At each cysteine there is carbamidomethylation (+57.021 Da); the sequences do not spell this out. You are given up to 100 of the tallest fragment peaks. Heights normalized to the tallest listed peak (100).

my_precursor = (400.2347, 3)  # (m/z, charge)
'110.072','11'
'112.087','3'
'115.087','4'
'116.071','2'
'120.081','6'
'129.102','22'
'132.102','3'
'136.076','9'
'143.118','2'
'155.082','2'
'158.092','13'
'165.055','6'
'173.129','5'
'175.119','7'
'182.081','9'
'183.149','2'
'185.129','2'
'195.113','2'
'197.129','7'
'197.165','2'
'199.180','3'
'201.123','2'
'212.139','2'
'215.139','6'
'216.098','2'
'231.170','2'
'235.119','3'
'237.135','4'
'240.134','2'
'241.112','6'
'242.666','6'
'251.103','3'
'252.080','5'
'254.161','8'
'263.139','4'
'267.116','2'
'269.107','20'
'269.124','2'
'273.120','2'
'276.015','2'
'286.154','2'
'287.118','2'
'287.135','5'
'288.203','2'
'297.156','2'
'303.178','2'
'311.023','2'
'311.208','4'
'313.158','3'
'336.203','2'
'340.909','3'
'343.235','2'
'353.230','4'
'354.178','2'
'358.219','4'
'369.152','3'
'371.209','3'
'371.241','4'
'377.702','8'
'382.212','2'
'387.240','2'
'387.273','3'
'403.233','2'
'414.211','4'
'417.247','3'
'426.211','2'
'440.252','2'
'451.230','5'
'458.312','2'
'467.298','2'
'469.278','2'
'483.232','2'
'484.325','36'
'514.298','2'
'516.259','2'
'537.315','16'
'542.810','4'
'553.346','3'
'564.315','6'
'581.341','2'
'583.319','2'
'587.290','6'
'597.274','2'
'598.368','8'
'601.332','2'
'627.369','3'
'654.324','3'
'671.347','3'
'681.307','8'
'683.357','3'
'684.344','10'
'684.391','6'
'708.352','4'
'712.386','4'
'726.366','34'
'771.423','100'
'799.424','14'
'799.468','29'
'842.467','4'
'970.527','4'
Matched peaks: 132.102 is y1 | 231.170 is y2 | 387.273 is y3 | 484.325 is y4 | 242.666 is y4^2 | 598.368 is y5 | 343.235 is b3 | 514.298 is b5 | 601.332 is b6 | 467.298 is y4-17 | 581.341 is y5-17 | 440.252 is b4-17 | 583.319 is b6-18 | 112.087 is imm. R-17
Candidates, best first: {"KITNGSNPRVL": 0.90}
Error: -0.6 ppm
Cleavages seen: 7 of 10
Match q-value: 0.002
Protein match: Pre-rRNA-processing protein pro-1 (pro-1, Q22006)
Organism: Caenorhabditis elegans
Measured neutral mass: 1197.682 Da

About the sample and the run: The origin of the sample is Caenorhabditis elegans. Sample conditions: strain: syp-4::ha(ie29); gfp::cosa-1(meIs8); genotype: HA-tagged SYP-4, GFP-tagged COSA-1; material: meiotic nuclei from germline; time: young adult (48 hours after L1); medium: peptone-enriched nematode growth medium with E. coli OP50; treatment: bait: anti-HA antibody (SYP-4::HA); extract: anti-HA immunoprecipitation, in-gel digestion. The enzyme used for digestion was chymotrypsin.